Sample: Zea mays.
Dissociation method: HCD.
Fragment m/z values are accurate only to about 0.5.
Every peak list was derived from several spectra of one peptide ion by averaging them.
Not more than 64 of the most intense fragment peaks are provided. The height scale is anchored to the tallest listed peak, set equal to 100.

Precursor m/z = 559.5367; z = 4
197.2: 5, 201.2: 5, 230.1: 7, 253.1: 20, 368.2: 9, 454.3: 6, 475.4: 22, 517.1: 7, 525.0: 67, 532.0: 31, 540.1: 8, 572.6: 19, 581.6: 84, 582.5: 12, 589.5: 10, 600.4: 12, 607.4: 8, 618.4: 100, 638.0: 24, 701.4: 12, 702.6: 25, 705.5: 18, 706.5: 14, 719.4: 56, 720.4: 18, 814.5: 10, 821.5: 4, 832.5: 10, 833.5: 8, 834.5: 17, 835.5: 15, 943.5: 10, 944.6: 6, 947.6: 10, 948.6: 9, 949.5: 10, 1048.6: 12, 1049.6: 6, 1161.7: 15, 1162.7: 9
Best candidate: DHDKPVQEVLIELTN(+0.98)GGVDR [very high, 99%]
PTMs: deamidation on N15
Formula: C95H155N27O35
Theoretical neutral mass: 2234.1179 Da
Matched intensity: 75%
Bond coverage: 9 of 19
Taxon: Zea mays
Residues the ladder does not order: D1-H2, K4-E8, N15-R20
Fragment annotation:
618.4  y6
719.4  y7
832.5  y8
253.1  b2
368.2  b3
949.5  b8
475.4  b8 2+
1048.6  b9
525.0  b9 2+
1161.7  b10
581.6  b10 2+
638.0  b11 2+
702.6  b12 2+
540.1  b14 3+
600.4  y6-H2O
701.4  y7-H2O
814.5  y8-H2O
943.5  y9-H2O
572.6  b10-H2O 2+ or b15-H2O 3+
720.4  y7 iso1
1049.6  b9 iso1
1162.7  b10 iso1